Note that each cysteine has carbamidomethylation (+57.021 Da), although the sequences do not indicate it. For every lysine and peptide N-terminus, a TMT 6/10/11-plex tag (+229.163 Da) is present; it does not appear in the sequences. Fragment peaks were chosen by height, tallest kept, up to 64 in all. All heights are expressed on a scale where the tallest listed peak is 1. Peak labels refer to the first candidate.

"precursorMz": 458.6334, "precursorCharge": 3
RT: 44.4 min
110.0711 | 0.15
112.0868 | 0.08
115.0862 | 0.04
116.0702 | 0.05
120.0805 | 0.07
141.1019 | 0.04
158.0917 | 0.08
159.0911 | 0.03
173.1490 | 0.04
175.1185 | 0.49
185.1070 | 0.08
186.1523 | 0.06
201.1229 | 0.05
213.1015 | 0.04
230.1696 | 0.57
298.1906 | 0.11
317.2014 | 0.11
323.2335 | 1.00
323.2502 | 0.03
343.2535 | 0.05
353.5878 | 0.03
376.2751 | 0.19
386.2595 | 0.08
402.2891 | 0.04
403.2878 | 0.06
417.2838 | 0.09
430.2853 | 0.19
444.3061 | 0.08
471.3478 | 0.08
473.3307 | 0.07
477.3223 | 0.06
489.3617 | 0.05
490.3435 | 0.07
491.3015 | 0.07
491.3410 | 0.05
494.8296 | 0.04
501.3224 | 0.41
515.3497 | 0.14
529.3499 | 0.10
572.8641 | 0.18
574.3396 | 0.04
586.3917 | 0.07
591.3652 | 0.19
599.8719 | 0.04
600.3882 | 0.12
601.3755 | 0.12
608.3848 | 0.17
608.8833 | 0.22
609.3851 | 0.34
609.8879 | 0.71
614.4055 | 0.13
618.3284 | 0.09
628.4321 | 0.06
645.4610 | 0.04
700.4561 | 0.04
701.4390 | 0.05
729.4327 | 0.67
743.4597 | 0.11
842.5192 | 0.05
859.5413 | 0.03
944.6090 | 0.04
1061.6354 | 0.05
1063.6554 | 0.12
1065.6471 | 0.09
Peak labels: Imm-R-NH3 112.0868 | y1-NH3 158.0917 | y1 175.1185 | whole tag 230.1696 | b1 317.2014 | y3^2+ 323.2335 | a2 402.2891 | b2 430.2853 | internal LK 471.3478 | a3 473.3307 | b3 501.3224 | y2-NH3 515.3497 | y7^2+ 529.3499 | b7^2+ 600.3882 | b4 614.4055 | y3-NH3 628.4321 | y3 645.4610 | a5 701.4390 | b5 729.4327 | y4-NH3 743.4597 | b6 842.5192 | y6 944.6090
Best candidate: SLALDLKR, probability 0.99
Matched intensity: 53%
Cleavages seen: 7 of 7
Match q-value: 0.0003
Order not shown by the fragments: none

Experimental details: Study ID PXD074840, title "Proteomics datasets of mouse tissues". Sample organism: Mus musculus. Sample conditions: strain: C57BL/6N; sex: male and female mixed in TMT set. The protein sample was treated with trypsin for digestion. The spectra come from Orbitrap Exploris 240, and fragmentation was by HCD.